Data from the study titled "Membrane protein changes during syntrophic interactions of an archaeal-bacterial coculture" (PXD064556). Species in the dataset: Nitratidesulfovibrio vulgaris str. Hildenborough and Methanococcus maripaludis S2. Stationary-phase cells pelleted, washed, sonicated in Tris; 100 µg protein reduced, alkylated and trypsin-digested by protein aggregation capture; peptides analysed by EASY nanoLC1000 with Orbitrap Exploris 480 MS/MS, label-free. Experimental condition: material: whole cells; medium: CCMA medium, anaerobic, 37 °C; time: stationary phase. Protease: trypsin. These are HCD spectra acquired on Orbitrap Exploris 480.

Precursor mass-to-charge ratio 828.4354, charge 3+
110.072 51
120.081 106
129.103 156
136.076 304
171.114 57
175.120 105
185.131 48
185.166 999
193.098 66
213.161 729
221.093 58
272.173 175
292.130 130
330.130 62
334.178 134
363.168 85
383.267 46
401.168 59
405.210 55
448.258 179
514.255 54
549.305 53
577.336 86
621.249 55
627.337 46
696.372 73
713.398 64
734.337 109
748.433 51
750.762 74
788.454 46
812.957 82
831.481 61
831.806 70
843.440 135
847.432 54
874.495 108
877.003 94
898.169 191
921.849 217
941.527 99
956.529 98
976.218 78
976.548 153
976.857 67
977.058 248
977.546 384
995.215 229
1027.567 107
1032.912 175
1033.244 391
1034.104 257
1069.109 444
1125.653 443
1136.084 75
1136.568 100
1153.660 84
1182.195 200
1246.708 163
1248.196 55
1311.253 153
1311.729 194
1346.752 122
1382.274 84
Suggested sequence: VLTDDAEAAKEAEIAIFFTPFGK
Assignment confidence: possible
Could also be: VITDDAEAAKEAEIAIFFTPFGK - possible
The sequence fits with Ile and with Leu.
Identified fragments for the leading candidate: {"120.08": "imm. F", "129.10": "y(1)-H2O", "185.17": "a(2)", "213.16": "b(2)", "330.13": "internal EAE", "334.18": "y(3)-NH3", "448.26": "y(4)", "549.31": "y(5)", "696.37": "y(6)", "843.44": "y(7)", "956.53": "y(8)", "1027.57": "y(9)"}